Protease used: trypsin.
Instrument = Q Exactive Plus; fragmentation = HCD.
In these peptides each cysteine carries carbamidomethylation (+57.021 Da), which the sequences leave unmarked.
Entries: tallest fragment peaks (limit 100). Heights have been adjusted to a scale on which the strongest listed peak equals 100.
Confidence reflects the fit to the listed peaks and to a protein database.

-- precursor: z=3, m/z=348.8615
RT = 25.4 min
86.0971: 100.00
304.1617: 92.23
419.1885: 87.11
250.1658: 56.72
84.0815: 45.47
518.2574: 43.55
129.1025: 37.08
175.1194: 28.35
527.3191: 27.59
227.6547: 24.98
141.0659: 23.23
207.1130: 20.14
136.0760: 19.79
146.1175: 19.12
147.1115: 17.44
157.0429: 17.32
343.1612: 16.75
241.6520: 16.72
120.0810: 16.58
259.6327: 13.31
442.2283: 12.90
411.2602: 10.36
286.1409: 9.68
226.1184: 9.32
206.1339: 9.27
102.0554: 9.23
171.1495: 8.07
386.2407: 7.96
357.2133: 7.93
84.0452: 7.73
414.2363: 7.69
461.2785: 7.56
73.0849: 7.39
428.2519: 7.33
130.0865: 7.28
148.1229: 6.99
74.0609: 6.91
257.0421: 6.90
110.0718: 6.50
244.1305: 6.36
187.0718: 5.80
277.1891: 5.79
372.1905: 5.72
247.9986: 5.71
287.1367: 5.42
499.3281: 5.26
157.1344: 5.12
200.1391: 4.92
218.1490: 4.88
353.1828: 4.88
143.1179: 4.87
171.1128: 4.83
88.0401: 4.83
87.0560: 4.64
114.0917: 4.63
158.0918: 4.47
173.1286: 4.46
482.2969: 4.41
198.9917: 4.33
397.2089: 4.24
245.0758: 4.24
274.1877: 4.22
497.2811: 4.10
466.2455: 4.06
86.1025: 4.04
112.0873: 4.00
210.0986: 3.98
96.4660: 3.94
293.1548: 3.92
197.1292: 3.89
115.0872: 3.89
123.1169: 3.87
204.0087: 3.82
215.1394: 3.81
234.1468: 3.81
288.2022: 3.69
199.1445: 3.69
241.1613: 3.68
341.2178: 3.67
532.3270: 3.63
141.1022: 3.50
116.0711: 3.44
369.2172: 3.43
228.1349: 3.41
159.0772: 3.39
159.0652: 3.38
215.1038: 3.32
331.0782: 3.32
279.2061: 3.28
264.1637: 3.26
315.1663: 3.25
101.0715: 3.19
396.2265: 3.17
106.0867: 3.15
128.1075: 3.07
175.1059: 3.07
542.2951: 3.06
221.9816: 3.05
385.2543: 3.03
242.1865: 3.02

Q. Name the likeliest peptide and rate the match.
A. IKDAVVDER (0.99)

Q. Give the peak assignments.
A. {"Imm-E-H2O": 84.0452, "Imm-K-NH3": 84.0815, "Imm-L/I": 86.0971, "Imm-D": 88.0401, "Imm-E": 102.0554, "Imm-R-NH3": 112.0873, "y1-NH3+": 158.0918, "y1+": 175.1194, "y3++": 210.0986, "b2+": 242.1865, "y4++": 259.6327, "b5++": 264.1637, "internal DAV": 286.1409, "y2-NH3+": 287.1367, "y2+": 304.1617, "internal KDA": 315.1663, "b3+": 357.2133, "internal KDAV": 414.2363, "y3+": 419.1885, "b4+": 428.2519, "y8++": 466.2455, "a5+": 499.3281, "y4+": 518.2574, "b5+": 527.3191}